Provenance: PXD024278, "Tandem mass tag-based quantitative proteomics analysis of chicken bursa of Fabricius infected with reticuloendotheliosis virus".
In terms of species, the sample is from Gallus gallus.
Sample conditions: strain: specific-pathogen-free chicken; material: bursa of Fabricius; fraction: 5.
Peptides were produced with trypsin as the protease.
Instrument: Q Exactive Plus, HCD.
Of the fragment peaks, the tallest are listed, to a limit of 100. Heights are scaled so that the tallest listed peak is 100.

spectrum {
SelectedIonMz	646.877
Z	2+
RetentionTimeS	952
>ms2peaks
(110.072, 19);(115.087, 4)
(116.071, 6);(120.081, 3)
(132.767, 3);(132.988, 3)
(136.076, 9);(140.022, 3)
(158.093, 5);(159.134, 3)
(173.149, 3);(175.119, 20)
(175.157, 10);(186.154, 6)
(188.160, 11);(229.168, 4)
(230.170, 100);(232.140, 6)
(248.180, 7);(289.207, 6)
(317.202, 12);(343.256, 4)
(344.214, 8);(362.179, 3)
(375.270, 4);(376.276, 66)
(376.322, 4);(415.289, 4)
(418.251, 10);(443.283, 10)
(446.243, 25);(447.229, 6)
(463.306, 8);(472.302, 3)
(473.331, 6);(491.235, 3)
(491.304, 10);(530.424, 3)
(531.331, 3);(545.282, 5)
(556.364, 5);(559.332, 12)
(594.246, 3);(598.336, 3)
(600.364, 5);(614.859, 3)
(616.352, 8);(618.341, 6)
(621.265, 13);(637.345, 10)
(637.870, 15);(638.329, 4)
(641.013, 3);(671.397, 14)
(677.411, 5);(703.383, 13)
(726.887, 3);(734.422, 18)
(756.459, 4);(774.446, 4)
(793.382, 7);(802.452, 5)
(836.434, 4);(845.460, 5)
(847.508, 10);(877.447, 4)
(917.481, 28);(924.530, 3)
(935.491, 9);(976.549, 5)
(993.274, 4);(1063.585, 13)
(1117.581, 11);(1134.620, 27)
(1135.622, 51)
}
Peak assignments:
376.276 → y1 +K[+229.1629]
491.304 → y2 +D
677.411 → y4 +SV
734.422 → y5 +G
847.508 → y6 +L
976.549 → y7 +E
317.202 → b1 +[+229.1629]-S
446.243 → b2 +E
559.332 → b3 +L
616.352 → b4 +G
703.383 → b5 +S
802.452 → b6 +V
917.481 → b7 +D
598.336 → b4-H2O
289.207 → a1
418.251 → a2
531.331 → a3
637.870 → precursor-H2O^2+
230.170 → whole tag
Likeliest peptide: [+229.1629]-SELGSVDK[+229.1629]
Confidence in the match: near certain, 99%
Modifications: a TMT 6/10/11-plex tag on the N-terminus and a TMT 6/10/11-plex tag on K8 | Share of listed intensity explained: 46% | Bonds covered: 7 of 7 | Measured neutral mass: 1291.739 Da | Order taken from the database: none